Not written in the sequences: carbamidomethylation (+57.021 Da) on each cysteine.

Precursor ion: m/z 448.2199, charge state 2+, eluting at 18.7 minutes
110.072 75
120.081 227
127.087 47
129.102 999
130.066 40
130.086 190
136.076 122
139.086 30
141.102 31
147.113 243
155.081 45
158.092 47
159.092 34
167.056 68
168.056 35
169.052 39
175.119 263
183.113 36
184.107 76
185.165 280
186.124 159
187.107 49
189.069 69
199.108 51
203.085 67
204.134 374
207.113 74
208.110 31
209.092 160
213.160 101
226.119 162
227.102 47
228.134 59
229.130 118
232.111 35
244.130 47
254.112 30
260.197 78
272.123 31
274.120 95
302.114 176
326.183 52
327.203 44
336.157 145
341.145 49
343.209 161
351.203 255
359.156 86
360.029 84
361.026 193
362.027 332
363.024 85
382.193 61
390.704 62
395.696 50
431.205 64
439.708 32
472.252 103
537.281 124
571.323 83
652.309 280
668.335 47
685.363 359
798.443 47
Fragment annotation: 147.113 = y1 +K | 204.134 = y2 +G | 351.203 = y3 +F | 537.281 = y4 +W | 652.309 = y5 +D | 390.704 = y6++ +K | 244.130 = b2 +DK | 359.156 = b3 +D | 129.102 = y1-H2O | 130.086 = y1-NH3 | 186.124 = y2-H2O | 187.107 = y2-NH3 | 382.193 = y6-NH3++ | 226.119 = b2-H2O | 227.102 = b2-NH3 | 341.145 = b3-H2O | 439.708 = precursor-NH3++ | 120.081 = F immonium | 159.092 = W immonium
Proposed sequence: DKDWFGK, 0.99
PTMs: none
Formula: C42H58N10O12
Explained intensity: 45%
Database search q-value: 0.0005
Source protein: C2 domain-containing protein (CHLRE_02g110350v5, A0A2K3E2Y6)
Location: 20-26
Organism: Chlamydomonas reinhardtii
Precursor neutral mass: 894.425 Da

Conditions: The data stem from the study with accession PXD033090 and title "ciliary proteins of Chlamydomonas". The sample under study is from Chlamydomonas reinhardtii. Conditions of this sample: strain: 21gr (CC-1690, mt+); genotype: wild type; material: cilia. Protein cleavage by trypsin. Spectra from Q Exactive HF, fragmentation method HCD.